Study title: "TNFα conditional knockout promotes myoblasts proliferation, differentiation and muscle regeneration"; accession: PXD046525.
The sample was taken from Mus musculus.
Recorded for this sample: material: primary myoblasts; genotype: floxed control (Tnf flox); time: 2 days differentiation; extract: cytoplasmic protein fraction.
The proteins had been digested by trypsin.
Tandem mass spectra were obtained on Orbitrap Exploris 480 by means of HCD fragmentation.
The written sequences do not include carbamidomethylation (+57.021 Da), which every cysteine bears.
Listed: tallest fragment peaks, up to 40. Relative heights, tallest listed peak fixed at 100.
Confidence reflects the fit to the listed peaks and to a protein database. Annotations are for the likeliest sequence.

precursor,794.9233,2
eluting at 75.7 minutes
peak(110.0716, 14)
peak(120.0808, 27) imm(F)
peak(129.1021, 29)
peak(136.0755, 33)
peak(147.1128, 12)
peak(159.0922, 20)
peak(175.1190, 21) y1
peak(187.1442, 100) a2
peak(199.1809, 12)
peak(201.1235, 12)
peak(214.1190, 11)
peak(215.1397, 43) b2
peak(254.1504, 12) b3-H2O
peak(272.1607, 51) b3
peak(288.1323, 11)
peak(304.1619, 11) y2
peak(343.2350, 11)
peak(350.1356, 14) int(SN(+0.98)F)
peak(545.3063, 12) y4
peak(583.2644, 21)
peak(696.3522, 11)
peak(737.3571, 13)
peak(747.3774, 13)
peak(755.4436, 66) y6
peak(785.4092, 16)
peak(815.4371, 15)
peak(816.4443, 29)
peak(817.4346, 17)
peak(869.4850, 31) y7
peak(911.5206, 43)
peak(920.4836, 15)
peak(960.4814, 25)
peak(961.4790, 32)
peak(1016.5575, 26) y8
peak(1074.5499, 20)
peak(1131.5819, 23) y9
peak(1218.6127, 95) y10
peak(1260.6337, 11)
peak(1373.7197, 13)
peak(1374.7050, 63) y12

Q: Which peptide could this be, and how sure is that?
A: TIGVSN(+0.98)FNPLQIER
Reliability: 99%
Not ruled out: none close

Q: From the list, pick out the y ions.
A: y1, y2, y4, y6, y7, y8, y9, y10 and y12.

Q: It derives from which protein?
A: Aldo-keto reductase family 1 member B1 (Akr1b1, P45376), residues 156 to 169.

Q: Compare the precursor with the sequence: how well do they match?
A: The calculated m/z is 794.9201, so the error is +4.0 ppm.

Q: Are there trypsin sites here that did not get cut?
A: Missed cleavages: none.